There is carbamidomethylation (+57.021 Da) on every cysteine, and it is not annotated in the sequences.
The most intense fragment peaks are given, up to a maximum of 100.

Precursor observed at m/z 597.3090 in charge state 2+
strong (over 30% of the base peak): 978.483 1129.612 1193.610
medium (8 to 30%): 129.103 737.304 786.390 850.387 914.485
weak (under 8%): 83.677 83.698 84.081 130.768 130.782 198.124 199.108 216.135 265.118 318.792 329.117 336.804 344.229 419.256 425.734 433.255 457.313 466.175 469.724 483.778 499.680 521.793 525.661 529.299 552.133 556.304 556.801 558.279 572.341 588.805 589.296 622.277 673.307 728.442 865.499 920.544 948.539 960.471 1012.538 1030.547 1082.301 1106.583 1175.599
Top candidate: SKKIDRHM[+15.9949]Y
Chance of being right: 99%
Modifications: oxidation on M8
Formula: C51H84N16O15S
Theoretical neutral mass: 1192.6023 Da
Matched intensity: 64%
Cleavages seen: 8 of 8
Protein: Large ribosomal subunit protein eL19 (RPL19, P84098)
Protein's organism: Homo sapiens
Measured neutral mass: 1192.603 Da
Order not shown by the fragments: none
Annotated peaks: 329.12 = y2; 466.18 = y3; 622.28 = y4; 737.30 = y5; 850.39 = y6; 978.48 = y7; 1106.58 = y8; 216.14 = b2; 344.23 = b3; 457.31 = b4; 572.34 = b5; 728.44 = b6; 865.50 = b7; 433.26 = b7^2; 1012.54 = b8; 265.12 = y2-64; 558.28 = y4-64; 673.31 = y5-64; 786.39 = y6-64; 914.49 = y7-64; 960.47 = y7-18; 198.12 = b2-18; 199.11 = b2-17; 948.54 = b8-64; 1193.61 = prec; 84.08 = Imm-K-17

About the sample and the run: Species: Homo sapiens. Digestion enzyme: none used. The mass spectrometer used for acquisition was Q Exactive HF.